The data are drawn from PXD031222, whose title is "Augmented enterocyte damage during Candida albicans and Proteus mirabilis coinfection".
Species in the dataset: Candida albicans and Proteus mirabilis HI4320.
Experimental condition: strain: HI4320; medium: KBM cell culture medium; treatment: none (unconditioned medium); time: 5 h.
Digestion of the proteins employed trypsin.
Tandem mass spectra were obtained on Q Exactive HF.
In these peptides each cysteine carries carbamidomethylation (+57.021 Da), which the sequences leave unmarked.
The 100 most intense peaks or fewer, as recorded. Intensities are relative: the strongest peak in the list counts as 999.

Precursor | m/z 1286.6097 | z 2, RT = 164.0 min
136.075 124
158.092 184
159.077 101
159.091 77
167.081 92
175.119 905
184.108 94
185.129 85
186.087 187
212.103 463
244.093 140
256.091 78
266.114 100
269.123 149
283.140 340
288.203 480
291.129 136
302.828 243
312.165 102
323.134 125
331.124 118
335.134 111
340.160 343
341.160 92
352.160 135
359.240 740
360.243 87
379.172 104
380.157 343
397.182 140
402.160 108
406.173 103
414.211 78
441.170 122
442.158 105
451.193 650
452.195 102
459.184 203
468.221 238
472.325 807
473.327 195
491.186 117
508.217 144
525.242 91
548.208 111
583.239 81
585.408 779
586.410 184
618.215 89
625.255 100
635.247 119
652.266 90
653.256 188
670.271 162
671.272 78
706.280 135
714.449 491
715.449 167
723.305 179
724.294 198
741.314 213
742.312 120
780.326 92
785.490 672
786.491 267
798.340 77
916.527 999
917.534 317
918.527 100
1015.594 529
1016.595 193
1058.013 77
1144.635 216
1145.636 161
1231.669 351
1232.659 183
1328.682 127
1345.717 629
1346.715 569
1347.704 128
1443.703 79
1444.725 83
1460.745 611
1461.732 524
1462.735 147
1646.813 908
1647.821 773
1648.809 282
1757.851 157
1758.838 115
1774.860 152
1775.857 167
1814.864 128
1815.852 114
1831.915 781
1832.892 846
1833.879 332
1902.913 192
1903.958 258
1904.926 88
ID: ASDQGPNAGQWDNSEVMAEILALR (very strong)
Precursor error: +1.0 ppm; Share of listed intensity explained: 74%; Backbone bonds with an ion: 20 of 23; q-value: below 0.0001; Taxon: Proteus mirabilis; Observed mass: 2571.205 Da; Stretches of unproven order: A1-S2, D3-Q4, P6-N7
Peak identities: y1 = 175.119, y2 = 288.203, y3 = 359.240, y4 = 472.325, y5 = 585.408, y6 = 714.449, y7 = 785.490, y8 = 916.527, y9 = 1015.594, y10 = 1144.635, y11 = 1231.669, y12 = 1345.717, y13 = 1460.745, y14 = 1646.813, y15 = 1774.860, y16 = 1831.915, y17 = 1902.913, b2 = 159.077, b4 = 402.160, b5 = 459.184, b7 = 670.271, b8 = 741.314, b9 = 798.340, y1-NH3 = 158.092, y12-NH3 = 1328.682, y13-NH3 = 1443.703, y15-NH3 = 1757.851, y16-NH3 = 1814.864, b3-H2O = 256.091, b5-H2O = 441.170, b5-NH3 = 442.158, b7-H2O = 652.266, b7-NH3 = 653.256, b8-H2O = 723.305, b8-NH3 = 724.294, b9-H2O = 780.326, int PN-CO = 184.108, int LA = 185.129, int QG = 186.087, int PN = 212.103, int DQ = 244.093, int GPN = 269.123, int QGP = 283.140, int SDQ = 331.124, int GPNA = 340.160, int QGPN = 397.182, int PNAGQ = 468.221, Imm-W = 159.091, int GPNA M+1 = 341.160, y3 M+1 = 360.243, y4 M+1 = 473.327, y5 M+1 = 586.410, b7 M+1 = 671.272, y6 M+1 = 715.449, b8 M+1 = 742.312, y7 M+1 = 786.491, y8 M+1 = 917.534, y9 M+1 = 1016.595, y10 M+1 = 1145.636, y12 M+1 = 1346.715, y14 M+1 = 1647.821, y15 M+1 = 1775.857, y16-NH3 M+1 = 1815.852